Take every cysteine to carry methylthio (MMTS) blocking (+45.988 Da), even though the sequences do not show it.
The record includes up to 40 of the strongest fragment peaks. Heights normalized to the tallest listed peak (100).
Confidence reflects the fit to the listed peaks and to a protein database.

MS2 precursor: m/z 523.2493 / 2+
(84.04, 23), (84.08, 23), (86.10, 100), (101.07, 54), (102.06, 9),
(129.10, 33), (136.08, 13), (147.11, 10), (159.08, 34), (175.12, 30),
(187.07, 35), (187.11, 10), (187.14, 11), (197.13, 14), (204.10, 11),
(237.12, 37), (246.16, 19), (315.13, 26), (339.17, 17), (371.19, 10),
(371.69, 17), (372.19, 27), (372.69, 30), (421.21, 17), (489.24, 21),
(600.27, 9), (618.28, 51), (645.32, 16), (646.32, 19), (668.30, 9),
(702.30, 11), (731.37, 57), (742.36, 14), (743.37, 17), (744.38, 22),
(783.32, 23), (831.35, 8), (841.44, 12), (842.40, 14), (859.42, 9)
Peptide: DAQIENEAR (prob. 99%)
Modifications: none
Mass error: +0.4 ppm
Explained intensity: 56%
Bonds covered: 6 of 8
Protein match: 5'-3' exoribonuclease 2 (RAT1, Q02792)
Location: 123-131
Taxon: Saccharomyces cerevisiae
Precursor neutral mass: 1044.484 Da
Fragment assignments: immonium E-H2O 84.04, immonium L/I 86.10, immonium Q 101.07, immonium E 102.06, a2 159.08, y1 175.12, b2 187.07, y2 246.16, b3 315.13, internal QIE 371.19, y7-H2O++ 421.21, y4 489.24, y5-H2O 600.27, y5 618.28, y6 731.37, y7-NH3 842.40, y7 859.42

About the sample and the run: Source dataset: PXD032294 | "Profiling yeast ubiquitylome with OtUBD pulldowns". Biological source: Saccharomyces cerevisiae. Recorded for this sample: material: whole cell lysate, affinity pulldown eluate; medium: YPD; time: mid-exponential phase. Enzymatic digestion was performed using trypsin. For these measurements the instrument was Q Exactive.